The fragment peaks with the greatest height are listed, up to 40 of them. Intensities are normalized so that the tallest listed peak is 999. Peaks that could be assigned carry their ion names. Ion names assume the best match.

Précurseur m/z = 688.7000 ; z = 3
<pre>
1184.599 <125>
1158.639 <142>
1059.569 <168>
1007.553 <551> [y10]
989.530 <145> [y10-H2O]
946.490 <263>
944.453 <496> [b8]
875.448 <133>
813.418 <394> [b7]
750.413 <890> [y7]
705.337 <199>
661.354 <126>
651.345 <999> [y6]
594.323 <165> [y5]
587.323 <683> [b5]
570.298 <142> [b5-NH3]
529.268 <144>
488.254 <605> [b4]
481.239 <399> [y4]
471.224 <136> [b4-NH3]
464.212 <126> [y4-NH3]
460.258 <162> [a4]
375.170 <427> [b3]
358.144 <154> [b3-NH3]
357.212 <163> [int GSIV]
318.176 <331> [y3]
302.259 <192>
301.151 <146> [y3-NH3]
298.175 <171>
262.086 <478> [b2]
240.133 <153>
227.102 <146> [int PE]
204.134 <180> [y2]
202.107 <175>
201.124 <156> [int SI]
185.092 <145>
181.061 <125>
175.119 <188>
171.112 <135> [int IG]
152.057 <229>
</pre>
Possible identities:
* NM(ox)LIVPEMIGSIVGIYNGK	high
Modifications: oxidation on M2
Elemental formula: C92H154N22O27S2
Monoisotopic mass: 2063.0795 Da
Intensity explained: 75%
Backbone bonds with an ion: 13 of 18
Protein match: Ribosomal protein S15 (Esi_0033_0018, D7FXQ7)
Location: 53-71
Residues the ladder does not order: N1-M2, P6-E7, G10-I12, G18-K19

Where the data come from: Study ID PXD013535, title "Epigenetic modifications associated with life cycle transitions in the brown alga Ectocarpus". The sample was sourced from Ectocarpus siliculosus. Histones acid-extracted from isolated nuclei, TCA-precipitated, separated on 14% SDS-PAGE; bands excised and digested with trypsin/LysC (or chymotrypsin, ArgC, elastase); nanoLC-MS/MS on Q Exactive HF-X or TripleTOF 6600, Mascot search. Sample conditions: strain: Ec32; material: histones from isolated nuclei; extract: acid-extracted histones, SDS-PAGE gel band, protease digest. Cleavage enzyme: trypsin. For these measurements the instrument was Q Exactive HF-X and fragmentation was done by HCD.